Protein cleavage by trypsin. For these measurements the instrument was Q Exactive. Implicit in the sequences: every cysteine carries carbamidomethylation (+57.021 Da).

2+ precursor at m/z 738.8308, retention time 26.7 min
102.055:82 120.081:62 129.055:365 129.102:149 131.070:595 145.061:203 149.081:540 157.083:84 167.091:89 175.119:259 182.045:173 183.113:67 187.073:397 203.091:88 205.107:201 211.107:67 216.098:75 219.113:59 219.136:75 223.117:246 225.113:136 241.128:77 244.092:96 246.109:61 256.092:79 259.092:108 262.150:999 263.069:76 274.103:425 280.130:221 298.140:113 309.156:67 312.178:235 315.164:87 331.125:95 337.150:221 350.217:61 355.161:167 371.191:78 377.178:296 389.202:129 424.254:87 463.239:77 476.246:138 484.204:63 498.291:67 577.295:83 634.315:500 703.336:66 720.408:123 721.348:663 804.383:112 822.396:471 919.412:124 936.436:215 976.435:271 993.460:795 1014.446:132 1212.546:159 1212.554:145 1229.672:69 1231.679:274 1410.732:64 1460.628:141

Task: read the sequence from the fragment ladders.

The precursor appears at m/z 738.8308 with charge 2+; its neutral mass is 1475.647 Da.

y ions: C-terminus first, starting mass water plus a proton (19.018):
y1 175.119: +156.101 = R
y2 262.150: +87.031 = S
y3 377.178: +115.028 = D
y4 476.246: +99.068 = V
y5 577.295: +101.049 = T
y6 634.315: +57.020 = G
y7 721.348: +87.033 = S
y8 822.396: +101.048 = T
y9 936.436: +114.040 = N
y10 993.460: +57.024 = G
From the final y ion to the whole peptide (MH+): 483.19 = an unresolved gap

b series (read from the N-terminus; start 1.007, a proton):
b 211.107: +210.100 = an unresolved gap
b 298.140: +87.033 = S
b 355.161: +57.021 = G
b 484.204: +129.043 = E

That gives [210.100 Da]SGEGNTSGTVDSR; these steps do not settle the rest.

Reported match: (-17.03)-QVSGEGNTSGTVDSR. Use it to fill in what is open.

(-17.03)-QV accounts for the 210.100 gap (calc. 210.100).
The peptide's calculated mass is 1475.649 Da.

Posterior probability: 99%
Fragment matches: y2 at 262.150, y10 at 993.460, y7 at 721.348, y6 at 634.315, y8 at 822.396, int. SGE at 274.103, int. GE at 187.073, y3 at 377.178, y10-NH3 at 976.435, y1 at 175.119, b4-H2O at 337.150, b3-H2O at 280.130, y9 at 936.436, int. SG at 145.061, b4 at 355.161, y4 at 476.246, y9-NH3 at 919.412, b3 at 298.140, y8-H2O at 804.383, int. GEG at 244.092, int. SGEG at 331.125, y5 at 577.295, imm. E at 102.055, int. SGE-H2O at 256.092, int. NT at 216.098, a2 at 183.113, b2 at 211.107, y7-H2O at 703.336, b5 at 484.204, int. TSG at 246.109